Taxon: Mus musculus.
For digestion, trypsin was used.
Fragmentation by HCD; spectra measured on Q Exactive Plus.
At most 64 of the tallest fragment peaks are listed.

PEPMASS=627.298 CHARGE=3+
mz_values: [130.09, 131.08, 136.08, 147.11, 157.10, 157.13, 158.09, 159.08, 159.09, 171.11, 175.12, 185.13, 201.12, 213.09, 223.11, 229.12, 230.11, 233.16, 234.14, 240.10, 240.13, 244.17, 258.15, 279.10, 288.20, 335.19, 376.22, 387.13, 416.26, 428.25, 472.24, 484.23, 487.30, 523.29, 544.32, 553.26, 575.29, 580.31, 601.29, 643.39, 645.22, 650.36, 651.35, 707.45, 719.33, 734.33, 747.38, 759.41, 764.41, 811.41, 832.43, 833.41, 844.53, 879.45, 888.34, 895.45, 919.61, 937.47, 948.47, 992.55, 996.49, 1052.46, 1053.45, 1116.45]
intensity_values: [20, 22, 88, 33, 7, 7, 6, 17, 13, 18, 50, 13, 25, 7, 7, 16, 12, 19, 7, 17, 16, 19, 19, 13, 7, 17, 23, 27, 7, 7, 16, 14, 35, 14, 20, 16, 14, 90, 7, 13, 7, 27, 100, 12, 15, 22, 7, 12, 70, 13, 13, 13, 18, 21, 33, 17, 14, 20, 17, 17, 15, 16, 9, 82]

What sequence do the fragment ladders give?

Since the precursor at m/z 627.298 has charge 3+, its neutral mass is 1878.872 Da.

Stepping through the y ions from the C-terminus, beginning from water plus a proton (19.018):
y1 147.11: +128.09 = K
y3 376.22: +229.11 = a gap that could be Q + T
y4 523.29: +147.07 = F
y5 580.31: +57.02 = G
y6 651.35: +71.04 = A
y8 879.45: +228.10 = a gap that could be D + L/I, or E + V, or M + P, or N + N
y9 992.55: +113.10 = L/I
Remaining mass between the last y ion and MH+: 887.33 = a gap, not read here

Start at 1.007 (a proton) and follow the b series from the N-terminus:
b 240.10: +239.09 = a gap, not read here
b 387.13: +147.03 = M(+15.99)
b 645.22: +258.09 = perhaps E + E
b 888.34: +243.12 = a gap that could be D + K, or G + W, or R + S
b 1116.45: +228.11 = a gap that could be D + L/I, or E + V, or M + P

Joining the ladders at b 1116.45 and y 879.45: 115.01 = D
Joining the ladders at b 1116.45 and y 651.35: 113.09 = L/I

From these steps alone: <239.09>M(ox)<258.09><243.12>LDLAGF<229.11>K. Each L may be isoleucine.

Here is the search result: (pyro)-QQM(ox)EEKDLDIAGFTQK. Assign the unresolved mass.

239.09 = (pyro)-QQ (calculated 239.091)
258.09 = EE (calculated 258.085)
243.12 = KD (calculated 243.122)
229.11 = TQ (calculated 229.106)
Total: 1878.867 Da calculated, 1878.872 Da from the precursor.

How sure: 99%
Peak identities:
m/z 130.09: y1-NH3
m/z 147.11: y1
m/z 240.10: b2
m/z 258.15: y2-NH3
m/z 376.22: y3
m/z 387.13: b3
m/z 472.24: int KDLD
m/z 523.29: y4
m/z 580.31: y5
m/z 645.22: b5
m/z 651.35: y6
m/z 747.38: y13^2+
m/z 879.45: y8
m/z 888.34: b7
m/z 992.55: y9
m/z 1116.45: b9